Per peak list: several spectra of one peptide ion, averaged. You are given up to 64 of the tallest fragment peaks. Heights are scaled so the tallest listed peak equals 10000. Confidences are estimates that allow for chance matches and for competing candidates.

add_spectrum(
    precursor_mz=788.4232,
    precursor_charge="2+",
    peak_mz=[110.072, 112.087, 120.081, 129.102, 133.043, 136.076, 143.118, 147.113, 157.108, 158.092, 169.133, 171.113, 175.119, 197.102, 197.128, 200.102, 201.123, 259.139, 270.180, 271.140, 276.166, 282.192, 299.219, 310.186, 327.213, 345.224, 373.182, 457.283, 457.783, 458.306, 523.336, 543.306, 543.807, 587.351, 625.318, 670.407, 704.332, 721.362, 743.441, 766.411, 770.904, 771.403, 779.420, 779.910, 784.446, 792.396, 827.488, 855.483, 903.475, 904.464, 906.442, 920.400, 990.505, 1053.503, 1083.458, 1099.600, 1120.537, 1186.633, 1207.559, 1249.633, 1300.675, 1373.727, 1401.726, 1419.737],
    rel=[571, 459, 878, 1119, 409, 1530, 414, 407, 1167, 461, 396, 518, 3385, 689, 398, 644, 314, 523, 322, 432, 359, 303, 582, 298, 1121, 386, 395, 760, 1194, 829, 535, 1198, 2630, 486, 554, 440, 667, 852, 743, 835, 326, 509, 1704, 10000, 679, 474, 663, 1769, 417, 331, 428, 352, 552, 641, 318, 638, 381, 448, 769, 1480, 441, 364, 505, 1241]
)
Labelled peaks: 175.12 (y1 +R); 276.17 (y2 +T); 721.36 (y6); 792.40 (y7 +A); 906.44 (y8 +N); 1053.50 (y9 +F); 1249.63 (y11 +PV); 625.32 (y11^2); 1419.74 (y13 +GI); 327.21 (b3 +RGI); 523.34 (b5 +PV); 670.41 (b6 +F); 784.45 (b7 +N); 855.48 (b8 +A); 1099.60 (b10 +PF); 1186.63 (b11 +S); 1300.68 (b12 +N); 1401.73 (b13 +T); 157.11 (y1-H2O); 158.09 (y1-NH3); 259.14 (y2-NH3); 373.18 (y3-NH3); 704.33 (y6-NH3); 197.10 (b2-NH3); 310.19 (b3-NH3); 299.22 (a3); 827.49 (a8); 1373.73 (a13); 779.42 (precursor-H2O^2); 779.91 (precursor-NH3^2); 143.12 (int. GI-CO); 169.13 (int. PV-CO); 171.11 (int. GI); 197.13 (int. PV); 457.28 (int. IPVF); 112.09 (imm. R-NH3); 120.08 (imm. F)
Candidates: {"RGIPVFNAPFSNTR": "99%"}
Formula: C71H110N22O19 | Intensity explained: 67% | Bond coverage: 10 of 13 | Protein match: D-3-phosphoglycerate dehydrogenase (serA, P0A9T0) | Organism: Escherichia coli

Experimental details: The sample is from Escherichia coli. Precursors were fragmented using HCD.